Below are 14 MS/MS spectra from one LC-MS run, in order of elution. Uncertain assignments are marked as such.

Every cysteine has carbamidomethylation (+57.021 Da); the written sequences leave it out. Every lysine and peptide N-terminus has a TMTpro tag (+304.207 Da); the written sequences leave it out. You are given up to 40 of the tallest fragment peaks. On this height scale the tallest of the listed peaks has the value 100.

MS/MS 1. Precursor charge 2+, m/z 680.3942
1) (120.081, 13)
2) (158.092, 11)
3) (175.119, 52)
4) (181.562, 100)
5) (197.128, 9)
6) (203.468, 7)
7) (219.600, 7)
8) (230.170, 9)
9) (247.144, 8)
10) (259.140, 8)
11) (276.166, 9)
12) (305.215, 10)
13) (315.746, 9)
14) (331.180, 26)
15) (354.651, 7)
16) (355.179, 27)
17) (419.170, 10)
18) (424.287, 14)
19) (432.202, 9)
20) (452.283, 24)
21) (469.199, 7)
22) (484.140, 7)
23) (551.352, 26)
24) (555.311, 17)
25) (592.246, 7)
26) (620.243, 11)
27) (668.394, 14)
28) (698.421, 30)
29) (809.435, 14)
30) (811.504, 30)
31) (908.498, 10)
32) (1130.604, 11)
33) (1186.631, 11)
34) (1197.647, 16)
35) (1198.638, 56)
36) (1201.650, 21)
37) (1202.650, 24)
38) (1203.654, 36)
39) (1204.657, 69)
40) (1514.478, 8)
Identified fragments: 175.119 y1 +R, 276.166 y2 +T, 809.435 y6, 908.498 y7 +V, 452.283 b1 +F, 551.352 b2 +V, 698.421 b3 +F, 811.504 b4 +L, 158.092 y1-NH3, 259.140 y2-NH3, 419.170 y3-NH3, 424.287 a1, 120.081 immonium F, 305.215 whole tag
Sequences that fit:
1. FVFLLCTR (0.99)

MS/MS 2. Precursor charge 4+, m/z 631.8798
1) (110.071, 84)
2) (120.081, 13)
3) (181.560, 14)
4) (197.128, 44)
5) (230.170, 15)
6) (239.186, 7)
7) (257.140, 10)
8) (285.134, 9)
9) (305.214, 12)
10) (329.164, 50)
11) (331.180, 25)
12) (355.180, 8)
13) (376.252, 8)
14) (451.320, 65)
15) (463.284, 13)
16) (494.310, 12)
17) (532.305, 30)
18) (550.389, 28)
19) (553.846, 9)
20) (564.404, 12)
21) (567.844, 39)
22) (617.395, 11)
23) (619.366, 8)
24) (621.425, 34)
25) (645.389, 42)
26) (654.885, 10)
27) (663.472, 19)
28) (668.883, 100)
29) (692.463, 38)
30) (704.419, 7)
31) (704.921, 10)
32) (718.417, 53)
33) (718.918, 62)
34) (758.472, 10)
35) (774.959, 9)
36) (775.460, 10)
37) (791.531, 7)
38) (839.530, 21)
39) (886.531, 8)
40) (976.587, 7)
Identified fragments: 451.320 y1 +K, 564.404 y2 +L, 621.425 y3 +G, 692.463 y4 +A, 839.530 y5 +F, 976.587 y6 +H, 494.310 b3 2+ +KYS, 567.844 b4 2+ +F, 668.883 b6 2+ +MA, 718.417 b7 2+ +V, 774.959 b8 2+ +I, 257.140 internal HF-CO, 285.134 internal HF, 110.071 immonium H, 120.081 immonium F, 305.214 whole tag, 718.918 b7 2+ isotope, 775.460 b8 2+ isotope
Sequences that fit:
1. KYSFMAVIHFAGLK (0.99)

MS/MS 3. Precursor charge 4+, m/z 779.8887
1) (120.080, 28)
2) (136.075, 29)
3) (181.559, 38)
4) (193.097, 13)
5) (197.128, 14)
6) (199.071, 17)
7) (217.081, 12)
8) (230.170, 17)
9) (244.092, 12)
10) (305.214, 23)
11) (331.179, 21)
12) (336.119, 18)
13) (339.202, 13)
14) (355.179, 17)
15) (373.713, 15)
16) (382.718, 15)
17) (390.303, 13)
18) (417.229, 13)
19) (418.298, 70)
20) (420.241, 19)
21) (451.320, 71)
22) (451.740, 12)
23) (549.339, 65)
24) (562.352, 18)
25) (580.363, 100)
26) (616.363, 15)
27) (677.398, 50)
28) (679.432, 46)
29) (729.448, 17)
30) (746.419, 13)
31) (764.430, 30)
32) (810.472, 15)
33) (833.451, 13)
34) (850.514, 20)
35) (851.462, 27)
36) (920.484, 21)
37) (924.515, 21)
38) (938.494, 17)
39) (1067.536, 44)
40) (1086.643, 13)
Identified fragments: 451.320 y1 +K, 580.363 y2 +E, 679.432 y3 +V, 810.472 y4 +M, 924.515 y5 +N, 418.298 b1 +I, 549.339 b2 +M, 677.398 b3 +Q, 764.430 b4 +S, 851.462 b5 +S, 938.494 b6 +S, 1067.536 b7 +E, 562.352 y2-H2O, 746.419 b4-H2O, 833.451 b5-H2O, 920.484 b6-H2O, 390.303 a1, 199.071 internal SE-H2O, 217.081 internal SE, 244.092 internal AGD, 336.119 internal GYD, 120.080 immonium F, 136.075 immonium Y, 305.214 whole tag
Sequences that fit:
1. IMQSSSEVGYDAMAGDFVNMVEK (0.99)

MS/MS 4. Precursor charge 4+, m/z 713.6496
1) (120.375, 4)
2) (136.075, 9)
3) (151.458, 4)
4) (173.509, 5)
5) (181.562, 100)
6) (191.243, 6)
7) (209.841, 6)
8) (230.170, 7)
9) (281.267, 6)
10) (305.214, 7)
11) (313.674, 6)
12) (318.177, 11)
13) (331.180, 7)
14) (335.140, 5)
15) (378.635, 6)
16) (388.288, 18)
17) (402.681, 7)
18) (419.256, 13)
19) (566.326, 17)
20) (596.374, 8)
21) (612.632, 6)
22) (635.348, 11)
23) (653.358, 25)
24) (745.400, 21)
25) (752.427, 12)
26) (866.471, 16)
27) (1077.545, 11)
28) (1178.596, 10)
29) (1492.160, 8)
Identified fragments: 745.400 y6, 1077.545 y9 +GQF, 1178.596 y10 +T, 419.256 b1 +N, 566.326 b2 +F, 653.358 b3 +S, 752.427 b4 +V, 866.471 b5 +N, 635.348 b3-H2O, 136.075 immonium Y, 305.214 whole tag
Sequences that fit:
1. NFSVNLYKVTGQFPWSSLR (0.90)

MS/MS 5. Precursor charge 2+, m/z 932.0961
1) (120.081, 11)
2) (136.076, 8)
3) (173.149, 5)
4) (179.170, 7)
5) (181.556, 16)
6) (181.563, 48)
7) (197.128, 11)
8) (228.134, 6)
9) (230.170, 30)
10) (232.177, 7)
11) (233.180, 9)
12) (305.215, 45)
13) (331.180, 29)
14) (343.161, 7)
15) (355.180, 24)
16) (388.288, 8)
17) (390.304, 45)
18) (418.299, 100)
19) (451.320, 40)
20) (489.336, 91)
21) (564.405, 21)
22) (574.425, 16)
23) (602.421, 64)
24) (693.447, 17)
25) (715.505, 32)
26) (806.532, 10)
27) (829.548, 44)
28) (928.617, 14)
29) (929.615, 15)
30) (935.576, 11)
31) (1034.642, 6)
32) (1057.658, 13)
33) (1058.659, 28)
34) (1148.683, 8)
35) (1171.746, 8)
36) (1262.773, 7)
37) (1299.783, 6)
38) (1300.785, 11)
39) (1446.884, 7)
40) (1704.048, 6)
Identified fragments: 451.320 y1 +K, 564.405 y2 +L, 693.447 y3 +E, 806.532 y4 +L, 935.576 y5 +E, 1034.642 y6 +V, 1148.683 y7 +N, 418.299 b1 +I, 489.336 b2 +A, 602.421 b3 +L, 715.505 b4 +L, 829.548 b5 +N, 928.617 b6 +V, 1057.658 b7 +E, 1299.783 b9 +LE, 390.304 a1, 574.425 a3, 228.134 internal LN, 343.161 internal NVE, 305.215 whole tag, 929.615 b6 isotope
Sequences that fit:
1. IALLNVELELK (0.99)

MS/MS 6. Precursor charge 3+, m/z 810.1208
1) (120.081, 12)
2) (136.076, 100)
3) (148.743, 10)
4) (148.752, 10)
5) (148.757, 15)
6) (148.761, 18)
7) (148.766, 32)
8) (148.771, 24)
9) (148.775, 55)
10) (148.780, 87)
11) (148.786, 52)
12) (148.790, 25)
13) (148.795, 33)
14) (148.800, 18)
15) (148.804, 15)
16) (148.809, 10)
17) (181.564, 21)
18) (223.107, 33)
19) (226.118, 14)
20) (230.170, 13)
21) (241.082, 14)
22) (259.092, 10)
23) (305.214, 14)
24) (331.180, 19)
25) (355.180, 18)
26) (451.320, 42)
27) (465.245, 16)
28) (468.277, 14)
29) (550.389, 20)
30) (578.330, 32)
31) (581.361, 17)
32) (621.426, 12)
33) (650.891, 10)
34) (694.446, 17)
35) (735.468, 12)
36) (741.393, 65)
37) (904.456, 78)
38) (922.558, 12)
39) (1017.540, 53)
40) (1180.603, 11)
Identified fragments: 451.320 y1 +K, 550.389 y2 +V, 621.426 y3 +A, 735.468 y4 +N, 465.245 b1 +C, 578.330 b2 +L, 741.393 b3 +Y, 904.456 b4 +Y, 1017.540 b5 +L, 1180.603 b6 +Y, 136.076 immonium Y, 305.214 whole tag
Sequences that fit:
1. CLYYLYATLDLNAVK (0.99)

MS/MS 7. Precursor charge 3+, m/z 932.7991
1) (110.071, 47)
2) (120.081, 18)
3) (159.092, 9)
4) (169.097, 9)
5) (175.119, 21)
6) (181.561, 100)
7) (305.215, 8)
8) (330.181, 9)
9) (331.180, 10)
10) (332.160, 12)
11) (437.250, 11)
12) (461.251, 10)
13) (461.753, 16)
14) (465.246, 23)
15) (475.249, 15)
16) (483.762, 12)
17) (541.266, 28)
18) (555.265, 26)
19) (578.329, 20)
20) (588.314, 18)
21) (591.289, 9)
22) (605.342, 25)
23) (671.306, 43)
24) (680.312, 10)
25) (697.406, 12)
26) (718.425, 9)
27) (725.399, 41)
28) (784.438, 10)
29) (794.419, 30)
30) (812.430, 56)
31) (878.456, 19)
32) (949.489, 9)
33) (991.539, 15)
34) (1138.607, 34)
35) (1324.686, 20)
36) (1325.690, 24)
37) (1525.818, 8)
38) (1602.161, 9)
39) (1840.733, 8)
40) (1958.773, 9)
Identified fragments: 175.119 y1 +R, 437.250 y3 +YV, 605.342 y5 +PA, 718.425 y6 +L, 878.456 y7 +C, 991.539 y8 +I, 1138.607 y9 +F, 1324.686 y10 +W, 465.246 b1 +C, 578.329 b2 +L, 725.399 b3 +F, 812.430 b4 +S, 949.489 b5 +H, 475.249 b5 2+, 555.265 b6 2+ +C, 680.312 b8 2+ +YS, 588.314 y5-NH3, 794.419 b4-H2O, 671.306 b8-H2O 2+, 697.406 a3, 784.438 a4, 169.097 internal PA, 332.160 internal PAY, 110.071 immonium H, 120.081 immonium F, 159.092 immonium W, 305.215 whole tag, 1325.690 y10 isotope
Sequences that fit:
1. CLFSHCYSLWFICLPAYVR (0.99)

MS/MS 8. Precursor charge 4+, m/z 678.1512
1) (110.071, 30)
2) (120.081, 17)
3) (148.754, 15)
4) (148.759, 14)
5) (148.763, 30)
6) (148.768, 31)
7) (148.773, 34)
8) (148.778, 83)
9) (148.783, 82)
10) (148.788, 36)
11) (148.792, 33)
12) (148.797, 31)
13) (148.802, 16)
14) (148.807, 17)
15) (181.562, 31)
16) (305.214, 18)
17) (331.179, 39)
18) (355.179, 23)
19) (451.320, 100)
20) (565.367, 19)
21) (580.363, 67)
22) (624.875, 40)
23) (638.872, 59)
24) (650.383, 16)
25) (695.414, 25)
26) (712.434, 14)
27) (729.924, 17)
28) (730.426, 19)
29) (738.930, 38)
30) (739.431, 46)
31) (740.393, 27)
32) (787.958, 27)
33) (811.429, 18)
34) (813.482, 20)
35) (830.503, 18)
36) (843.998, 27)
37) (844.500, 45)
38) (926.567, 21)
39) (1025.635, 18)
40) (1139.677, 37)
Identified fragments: 451.320 y1 +K, 580.363 y2 +E, 740.393 y3 +C, 811.429 y4 +A, 565.367 b2 +FI, 712.434 b3 +F, 813.482 b4 +T, 926.567 b5 +L, 1025.635 b6 +V, 1139.677 b8 +GG, 638.872 b9 2+ +H, 695.414 b10 2+ +I, 738.930 b11 2+ +S, 843.998 b13 2+ +PL, 729.924 b11-H2O 2+, 110.071 immonium H, 120.081 immonium F, 305.214 whole tag, 730.426 b11-H2O 2+ isotope, 739.431 b11 2+ isotope, 844.500 b13 2+ isotope
Sequences that fit:
1. FIFTLVGGHISPLLVACEK (0.99)

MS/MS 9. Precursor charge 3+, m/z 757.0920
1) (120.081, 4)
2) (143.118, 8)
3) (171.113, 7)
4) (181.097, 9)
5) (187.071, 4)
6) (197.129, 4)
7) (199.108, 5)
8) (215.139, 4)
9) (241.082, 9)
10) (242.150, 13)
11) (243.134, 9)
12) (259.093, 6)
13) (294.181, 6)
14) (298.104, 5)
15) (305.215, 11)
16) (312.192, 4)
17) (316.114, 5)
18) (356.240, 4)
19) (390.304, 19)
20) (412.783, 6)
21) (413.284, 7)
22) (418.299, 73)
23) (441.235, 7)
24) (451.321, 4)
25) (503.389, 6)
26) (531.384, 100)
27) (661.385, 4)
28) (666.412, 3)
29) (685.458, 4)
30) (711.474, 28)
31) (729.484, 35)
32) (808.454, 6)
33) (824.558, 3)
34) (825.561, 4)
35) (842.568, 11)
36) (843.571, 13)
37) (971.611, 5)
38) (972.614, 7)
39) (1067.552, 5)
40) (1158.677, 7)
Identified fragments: 451.321 y1 +K, 666.412 y3 +TN, 418.299 b1 +L, 661.385 b3 +NE, 808.454 b4 +F, 1067.552 b7 +MAG, 390.304 a1, 120.081 immonium F, 305.215 whole tag
Sequences that fit:
1. LNEFMAGFYIITNK (0.90)

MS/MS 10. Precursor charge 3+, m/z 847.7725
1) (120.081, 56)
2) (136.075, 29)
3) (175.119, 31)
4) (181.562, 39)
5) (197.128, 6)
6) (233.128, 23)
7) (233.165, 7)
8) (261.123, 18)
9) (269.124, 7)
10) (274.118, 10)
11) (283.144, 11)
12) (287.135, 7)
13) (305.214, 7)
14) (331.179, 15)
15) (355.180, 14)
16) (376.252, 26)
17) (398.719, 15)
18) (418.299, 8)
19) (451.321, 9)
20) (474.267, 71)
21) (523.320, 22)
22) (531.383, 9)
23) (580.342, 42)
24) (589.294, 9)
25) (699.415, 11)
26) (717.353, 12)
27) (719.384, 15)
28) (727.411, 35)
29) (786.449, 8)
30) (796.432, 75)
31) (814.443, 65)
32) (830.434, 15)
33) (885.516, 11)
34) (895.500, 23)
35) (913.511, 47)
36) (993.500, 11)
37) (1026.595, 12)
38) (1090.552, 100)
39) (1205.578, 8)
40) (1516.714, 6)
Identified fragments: 175.119 y1 +R, 474.267 y4 +GIE, 589.294 y5 +D, 717.353 y6 +Q, 830.434 y7 +L, 993.500 y8 +Y, 1090.552 y9 +P, 1205.578 y10 +D, 376.252 b1 +A, 523.320 b2 +F, 580.342 b3 +G, 727.411 b4 +F, 814.443 b5 +S, 913.511 b6 +V, 1026.595 b7 +I, 287.135 y2-NH3, 796.432 b5-H2O, 895.500 b6-H2O, 699.415 a4, 786.449 a5, 885.516 a6, 233.128 internal PY-CO, 261.123 internal PY, 120.081 immonium F, 136.075 immonium Y, 305.214 whole tag
Sequences that fit:
1. AFGFSVIFYDPYLQDGIER (0.99)

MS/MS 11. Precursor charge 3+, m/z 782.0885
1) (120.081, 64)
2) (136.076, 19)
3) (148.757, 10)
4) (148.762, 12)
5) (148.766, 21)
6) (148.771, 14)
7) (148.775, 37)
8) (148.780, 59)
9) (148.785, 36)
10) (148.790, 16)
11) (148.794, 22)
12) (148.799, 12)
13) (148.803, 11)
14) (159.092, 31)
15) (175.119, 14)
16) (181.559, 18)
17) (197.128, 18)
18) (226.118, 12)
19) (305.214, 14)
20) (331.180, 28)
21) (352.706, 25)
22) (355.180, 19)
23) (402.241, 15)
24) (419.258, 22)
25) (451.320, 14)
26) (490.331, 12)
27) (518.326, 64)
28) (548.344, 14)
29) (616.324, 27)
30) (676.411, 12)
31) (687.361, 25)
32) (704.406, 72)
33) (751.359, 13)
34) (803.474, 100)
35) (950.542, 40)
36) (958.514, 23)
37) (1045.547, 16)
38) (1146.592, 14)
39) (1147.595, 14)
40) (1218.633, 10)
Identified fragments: 175.119 y1 +R, 751.359 y7, 419.258 b1 +N, 518.326 b2 +V, 704.406 b3 +W, 803.474 b4 +V, 950.542 b5 +F, 616.324 y6-CH4SO, 687.361 y7-CH4SO, 958.514 y10-CH4SO, 1045.547 y11-CH4SO, 1146.592 y12-CH4SO, 490.331 a2, 676.411 a3, 120.081 immonium F, 159.092 immonium W, 305.214 whole tag, 1147.595 y12-CH4SO isotope
Sequences that fit:
1. NVWVFLATSGTLAGIM[+15.9949]GMR (0.55)
2. NVWVFLATSGTLAGIMGM[+15.9949]R (0.30)
The doubt is over which residue is modified.

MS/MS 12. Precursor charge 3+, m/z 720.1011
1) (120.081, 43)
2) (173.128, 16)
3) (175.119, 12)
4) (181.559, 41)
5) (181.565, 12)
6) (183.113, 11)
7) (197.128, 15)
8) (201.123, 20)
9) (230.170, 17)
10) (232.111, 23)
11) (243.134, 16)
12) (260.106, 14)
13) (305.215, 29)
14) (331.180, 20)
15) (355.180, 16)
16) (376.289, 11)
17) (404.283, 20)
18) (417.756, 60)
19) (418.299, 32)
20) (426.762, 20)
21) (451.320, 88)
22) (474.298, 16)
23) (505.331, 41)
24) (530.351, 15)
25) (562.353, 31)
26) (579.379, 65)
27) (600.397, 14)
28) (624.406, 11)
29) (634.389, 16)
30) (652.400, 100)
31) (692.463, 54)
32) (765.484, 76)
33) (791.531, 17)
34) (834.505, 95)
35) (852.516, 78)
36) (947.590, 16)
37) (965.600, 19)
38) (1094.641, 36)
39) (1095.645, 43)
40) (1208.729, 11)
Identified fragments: 451.320 y1 +K, 579.379 y2 +Q, 692.463 y3 +L, 791.531 y4 +V, 418.299 b1 +L, 505.331 b2 +S, 652.400 b3 +F, 765.484 b4 +I, 852.516 b5 +S, 965.600 b6 +L, 1094.641 b7 +E, 562.353 y2-NH3, 634.389 b3-H2O, 834.505 b5-H2O, 947.590 b6-H2O, 624.406 a3, 173.128 internal IS-CO, 183.113 internal IS-H2O, 201.123 internal IS, 232.111 internal CV-CO, 243.134 internal LE, 260.106 internal CV, 120.081 immonium F, 305.215 whole tag, 1095.645 b7 isotope
Sequences that fit:
1. LSFISLELCVLQK (0.99)

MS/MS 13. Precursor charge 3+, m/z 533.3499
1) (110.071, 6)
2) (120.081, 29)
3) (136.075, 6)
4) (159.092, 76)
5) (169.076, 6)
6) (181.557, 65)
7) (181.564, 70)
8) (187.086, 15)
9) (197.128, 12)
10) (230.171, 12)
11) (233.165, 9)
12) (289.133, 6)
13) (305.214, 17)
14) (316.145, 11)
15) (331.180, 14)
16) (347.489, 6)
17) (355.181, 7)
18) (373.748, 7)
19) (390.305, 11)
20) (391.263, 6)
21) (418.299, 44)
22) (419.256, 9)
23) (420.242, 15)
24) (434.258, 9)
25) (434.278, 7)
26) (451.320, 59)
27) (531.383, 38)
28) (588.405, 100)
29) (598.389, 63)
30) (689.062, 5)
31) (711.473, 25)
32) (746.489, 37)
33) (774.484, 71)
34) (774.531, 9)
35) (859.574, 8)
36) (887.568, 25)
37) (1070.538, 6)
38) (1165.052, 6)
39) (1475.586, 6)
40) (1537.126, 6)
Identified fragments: 451.320 y1 +K, 598.389 y2 +F, 711.473 y3 +L, 418.299 b1 +L, 531.383 b2 +L, 588.405 b3 +G, 774.484 b4 +W, 887.568 b5 +L, 390.305 a1, 746.489 a4, 859.574 a5, 120.081 immonium F, 159.092 immonium W, 305.214 whole tag
Sequences that fit:
1. LLGWLLFK (0.99)

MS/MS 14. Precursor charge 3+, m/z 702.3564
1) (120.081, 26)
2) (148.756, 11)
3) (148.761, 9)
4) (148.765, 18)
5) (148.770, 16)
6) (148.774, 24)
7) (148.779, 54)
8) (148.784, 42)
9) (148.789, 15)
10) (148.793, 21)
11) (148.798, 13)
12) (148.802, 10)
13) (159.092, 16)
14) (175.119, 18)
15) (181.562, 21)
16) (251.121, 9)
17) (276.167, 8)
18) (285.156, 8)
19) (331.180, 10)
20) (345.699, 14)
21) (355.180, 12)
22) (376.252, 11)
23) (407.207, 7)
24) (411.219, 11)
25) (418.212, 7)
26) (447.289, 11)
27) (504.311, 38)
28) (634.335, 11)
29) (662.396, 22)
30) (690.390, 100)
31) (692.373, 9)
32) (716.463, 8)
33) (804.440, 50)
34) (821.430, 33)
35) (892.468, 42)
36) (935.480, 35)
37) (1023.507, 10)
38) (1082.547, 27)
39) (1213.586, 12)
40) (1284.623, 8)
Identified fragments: 175.119 y1 +R, 276.167 y2 +T, 407.207 y3 +M, 634.335 y5 +NL, 804.440 y7 +GL, 935.480 y8 +M, 1082.547 y9 +F, 1213.586 y10 +M, 1284.623 y11 +A, 376.252 b1 +A, 447.289 b2 +A, 504.311 b3 +G, 690.390 b4 +W, 821.430 b5 +M, 892.468 b6 +A, 1023.507 b7 +M, 662.396 a4, 285.156 internal GLN, 120.081 immonium F, 159.092 immonium W
Sequences that fit:
1. AAGWMAMFMGLNLMTR (0.99)

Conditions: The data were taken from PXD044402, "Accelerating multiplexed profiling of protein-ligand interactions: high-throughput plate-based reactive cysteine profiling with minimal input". The sample is from Homo sapiens. The study develops a plate-based, low-input, 18-plex TMT reactive cysteine profiling platform and uses it to screen electrophile libraries and covalent drugs for cysteine engagement in native human cell proteomes. Compound-treated lysates are labelled with a desthiobiotin iodoacetamide probe, multiplexed with TMT, enriched on streptavidin and analysed by LC-MS/MS. The sample: strain: HEK293T; material: cell lysate; extract: DBIA-labelled cysteine peptides, streptavidin enrichment. The proteins underwent trypsin digestion. Peptides were fragmented with HCD and the spectra were recorded on Orbitrap Eclipse.